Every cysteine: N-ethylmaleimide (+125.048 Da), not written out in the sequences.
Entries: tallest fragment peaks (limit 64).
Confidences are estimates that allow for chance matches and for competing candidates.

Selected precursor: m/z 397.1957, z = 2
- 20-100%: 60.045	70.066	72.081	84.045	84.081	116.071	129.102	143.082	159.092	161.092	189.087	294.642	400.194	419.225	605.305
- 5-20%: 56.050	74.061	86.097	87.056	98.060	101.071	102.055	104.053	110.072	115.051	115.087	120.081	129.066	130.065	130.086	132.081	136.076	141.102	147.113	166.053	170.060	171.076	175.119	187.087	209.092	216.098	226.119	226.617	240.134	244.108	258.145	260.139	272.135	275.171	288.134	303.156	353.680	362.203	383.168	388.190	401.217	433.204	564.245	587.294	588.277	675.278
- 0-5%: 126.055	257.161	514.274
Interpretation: STWGSQK, 99%
Modifications: none; Calculated mass: 792.3766 Da; Share of listed intensity explained: 62%; Observed mass: 792.377 Da
Peak assignments:
y1: 147.113
y2: 275.171
y3: 362.203
y4: 419.225
y5: 605.305
y5^2: 303.156
y6^2: 353.680
b2: 189.087
y1-H2O: 129.102
y1-NH3: 130.086
y2-H2O: 257.161
y2-NH3: 258.145
y4-H2O: 401.217
y5-H2O: 587.294
y5-NH3: 588.277
y5-NH3^2: 294.642
b2-H2O: 171.076
a1: 60.045
a2: 161.092
precursor-H2O^2: 388.190
int(SQ): 216.098
int(WG): 244.108
int(TW-CO): 260.139
int(TW): 288.134
imm T: 74.061
imm Q-NH3: 84.045
imm K-NH3: 84.081
imm Q: 101.071
imm W: 159.092

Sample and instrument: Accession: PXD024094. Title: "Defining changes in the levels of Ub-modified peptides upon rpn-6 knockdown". Organism(s): Caenorhabditis elegans. Sample details: material: whole worms; genotype: wild type; time: day 5 of adulthood; extract: diGly (K-ε-GG) peptide enrichment; treatment: vector RNAi (control). Proteins were cut into peptides with trypsin. Acquisition details: instrument Q Exactive HF, fragmentation HCD.